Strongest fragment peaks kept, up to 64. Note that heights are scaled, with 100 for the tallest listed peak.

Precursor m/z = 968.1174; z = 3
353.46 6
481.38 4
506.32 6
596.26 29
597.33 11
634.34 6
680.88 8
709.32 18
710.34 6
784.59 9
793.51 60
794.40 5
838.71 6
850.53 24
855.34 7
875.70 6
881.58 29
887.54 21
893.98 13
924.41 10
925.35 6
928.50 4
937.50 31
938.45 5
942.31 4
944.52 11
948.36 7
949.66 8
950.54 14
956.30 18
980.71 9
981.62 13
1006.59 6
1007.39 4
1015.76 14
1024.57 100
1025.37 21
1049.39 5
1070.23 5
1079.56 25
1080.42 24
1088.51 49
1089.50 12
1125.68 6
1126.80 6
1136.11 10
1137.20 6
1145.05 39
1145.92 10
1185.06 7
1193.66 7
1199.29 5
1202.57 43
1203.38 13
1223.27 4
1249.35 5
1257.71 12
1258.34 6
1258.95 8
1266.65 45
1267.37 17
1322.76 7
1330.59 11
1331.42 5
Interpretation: ELQQDLQSSSSNPQHSSTSNLQSSGQK
Confidence: very high, 99%
Modifications: none; Formula: C115H188N38O50; Theoretical neutral mass: 2901.3336 Da; Precursor error: -1.1 ppm; Matched intensity: 65%; Bonds covered: 16 of 26; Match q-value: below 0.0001; From protein: Endophilin-B1 (BEMITA_LOCUS12665, A0A9P0ALI5); Position in protein: 256-282; Organism: Bemisia tabaci; Stretches of unproven order: E1-L2, P13-Q14, H15-S17, S19-L21, S23-K27
Assigned peaks: 506.32 y5 | 634.34 y6 | 948.36 y9 | 1049.39 y10 | 680.88 y13(2+) | 793.51 y15(2+) | 850.53 y16(2+) | 893.98 y17(2+) | 937.50 y18(2+) | 1024.57 y20(2+) | 1088.51 y21(2+) | 1145.05 y22(2+) | 1202.57 y23(2+) | 1266.65 y24(2+) | 1330.59 y25(2+) | 887.54 y25(3+) | 855.34 b7 | 942.31 b8 | 1199.29 b22(2+) | 784.59 y15-18(2+) | 928.50 y18-18(2+) | 1079.56 y21-18(2+) | 1136.11 y22-18(2+) | 1193.66 y23-18(2+) | 1257.71 y24-18(2+) | 481.38 b4-18 | 709.32 b6-18 | 924.41 b8-18 | 596.26 b5-18 or y17(3+) | 925.35 b8-18 M+1

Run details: Sample from Bemisia tabaci. Conditions of this sample: material: whole adult insects; medium: cotton seedlings. Digestion protease: trypsin. Measurements were performed with LTQ Orbitrap Velos as the instrument. Fragment tolerance: 0.5 m/z.